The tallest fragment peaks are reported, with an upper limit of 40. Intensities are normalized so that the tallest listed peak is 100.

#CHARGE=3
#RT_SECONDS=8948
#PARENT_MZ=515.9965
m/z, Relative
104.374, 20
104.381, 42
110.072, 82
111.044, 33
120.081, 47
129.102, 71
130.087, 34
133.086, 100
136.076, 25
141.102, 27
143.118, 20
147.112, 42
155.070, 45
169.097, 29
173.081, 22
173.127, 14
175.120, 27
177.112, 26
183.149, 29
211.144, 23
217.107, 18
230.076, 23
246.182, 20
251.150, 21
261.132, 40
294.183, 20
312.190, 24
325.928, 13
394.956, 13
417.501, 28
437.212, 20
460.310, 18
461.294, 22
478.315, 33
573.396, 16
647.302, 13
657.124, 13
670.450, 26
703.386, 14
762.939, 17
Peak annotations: 147.112 -> y1 +K, 246.182 -> y2 +V, 460.310 -> y4 +TL, 573.396 -> y5 +I, 670.450 -> y6 +P, 478.315 -> b4, 129.102 -> y1-H2O, 130.087 -> y1-NH3, 211.144 -> b2-NH3, 461.294 -> b4-NH3, 294.183 -> int. PIT-H2O, 312.190 -> int. PIT, 437.212 -> int. HLAD, 110.072 -> imm H
Call: KVIHLADVPITLVK
Probability correct: 0.90
Alternative assignments: none
PTMs: none
Formula: C73H128N18O18
Calculated mass: 1544.9654 Da
Precursor mass error: +1.5 ppm
Bonds covered: 6 of 13
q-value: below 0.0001
Source protein: Universal stress family protein (L490_2690, A0ABR4RE04)
Position in protein: 128-141
Taxon: Bordetella bronchiseptica
Measured neutral mass: 1544.968 Da
Residues whose order the peaks leave open: K1-H4, L5-V8, T11-L12

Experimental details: The sample material stems from Bordetella bronchiseptica. Sample conditions: material: cells; medium: Stainer-Scholte medium. The protease used was trypsin. Instrument: Q Exactive.